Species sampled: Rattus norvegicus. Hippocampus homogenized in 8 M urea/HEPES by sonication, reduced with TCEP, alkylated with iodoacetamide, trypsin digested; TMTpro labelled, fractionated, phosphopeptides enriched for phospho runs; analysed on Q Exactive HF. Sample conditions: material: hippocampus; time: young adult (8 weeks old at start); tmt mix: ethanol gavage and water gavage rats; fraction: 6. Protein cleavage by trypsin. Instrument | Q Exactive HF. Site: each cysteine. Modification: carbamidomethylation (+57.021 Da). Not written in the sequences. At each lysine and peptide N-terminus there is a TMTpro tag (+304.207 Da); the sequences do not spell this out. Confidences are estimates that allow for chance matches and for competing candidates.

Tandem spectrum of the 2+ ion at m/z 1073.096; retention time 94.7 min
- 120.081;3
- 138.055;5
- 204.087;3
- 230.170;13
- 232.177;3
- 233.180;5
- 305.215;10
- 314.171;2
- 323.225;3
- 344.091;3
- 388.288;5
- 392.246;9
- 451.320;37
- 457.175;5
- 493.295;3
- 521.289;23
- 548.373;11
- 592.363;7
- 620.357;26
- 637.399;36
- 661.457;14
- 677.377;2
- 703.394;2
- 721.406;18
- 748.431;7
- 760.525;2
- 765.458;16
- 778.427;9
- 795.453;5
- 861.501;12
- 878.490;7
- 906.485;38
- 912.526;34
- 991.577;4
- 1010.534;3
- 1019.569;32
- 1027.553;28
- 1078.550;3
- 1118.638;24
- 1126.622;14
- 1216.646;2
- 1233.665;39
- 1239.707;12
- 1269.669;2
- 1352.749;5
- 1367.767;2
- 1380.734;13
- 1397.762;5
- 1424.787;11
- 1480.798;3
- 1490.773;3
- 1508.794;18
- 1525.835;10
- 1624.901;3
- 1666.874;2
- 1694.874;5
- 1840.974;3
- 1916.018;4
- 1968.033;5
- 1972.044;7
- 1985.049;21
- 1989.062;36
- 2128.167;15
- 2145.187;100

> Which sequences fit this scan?
SEVTGQLVDFQWK 99%

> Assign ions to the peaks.
immonium F = 120.081, cleaved tag = 305.215, b1 = 392.246, y1 = 451.320, a2 = 493.295, b2 = 521.289, a3 = 592.363, b3 = 620.357, y2 = 637.399, b4-H2O = 703.394, b4 = 721.406, y3-NH3 = 748.431, y3 = 765.458, b5 = 778.427, a6 = 878.490, b6 = 906.485, y4 = 912.526, a7 = 991.577, y5-NH3 = 1010.534, b7 = 1019.569, y5 = 1027.553, b8 = 1118.638, y6 = 1126.622, b9-NH3 = 1216.646, b9 = 1233.665, y7 = 1239.707, y8 = 1367.767, b10 = 1380.734, y9 = 1424.787, a11 = 1480.798, b11-H2O = 1490.773, b11 = 1508.794, y10 = 1525.835, y11 = 1624.901, a12 = 1666.874, b12 = 1694.874, precursor = 2145.187

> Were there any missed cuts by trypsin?
There are none.

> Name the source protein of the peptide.
COMM domain-containing protein 6 (Commd6, D4A8E7), residues 36 to 48.